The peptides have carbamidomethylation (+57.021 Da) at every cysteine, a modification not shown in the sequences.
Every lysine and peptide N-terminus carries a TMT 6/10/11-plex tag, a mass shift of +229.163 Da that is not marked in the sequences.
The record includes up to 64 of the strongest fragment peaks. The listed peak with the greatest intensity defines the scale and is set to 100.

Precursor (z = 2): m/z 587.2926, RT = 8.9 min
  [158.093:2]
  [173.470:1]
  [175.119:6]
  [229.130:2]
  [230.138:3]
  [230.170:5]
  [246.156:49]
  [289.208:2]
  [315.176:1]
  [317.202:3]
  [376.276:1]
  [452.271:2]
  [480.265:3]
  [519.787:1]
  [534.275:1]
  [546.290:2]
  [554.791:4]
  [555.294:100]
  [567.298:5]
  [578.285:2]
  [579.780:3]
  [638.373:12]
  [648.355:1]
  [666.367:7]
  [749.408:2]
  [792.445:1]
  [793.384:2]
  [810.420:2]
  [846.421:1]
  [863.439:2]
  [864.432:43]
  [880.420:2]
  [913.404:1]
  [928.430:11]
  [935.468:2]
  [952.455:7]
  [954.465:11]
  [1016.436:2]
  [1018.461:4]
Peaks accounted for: 555.294 precursor-CH4SO++ | 246.156 y2+ | 864.432 b6-CH4SO+ | 638.373 a4+ | 928.430 b6+ | 666.367 b4+ | 175.119 y1+ | 567.298 b3+ | 230.170 tag ion | 317.202 b1+ | 480.265 b2+ | 749.408 b5-CH4SO+ | 229.130 y2-NH3+ | 452.271 a2+ | 158.093 y1-NH3+ | 793.384 y7-CH4SO+ | 935.468 b7-CH4SO+ | 578.285 precursor-H2O++ | 289.208 a1+ | 648.355 b4-H2O+
Peptide candidates:
1) SYSVM[+15.9949]DAR - 0.99
Modifications: oxidation on M5; Cleavages seen: 6 of 7; Taxon: Chlamydomonas reinhardtii; Order taken from the database: M5-D6

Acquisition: The sample was prepared from Chlamydomonas reinhardtii. The sample: material: extracellular vesicles from culture medium. The protease here was trypsin. Acquisition details: instrument Orbitrap Fusion, fragmentation HCD.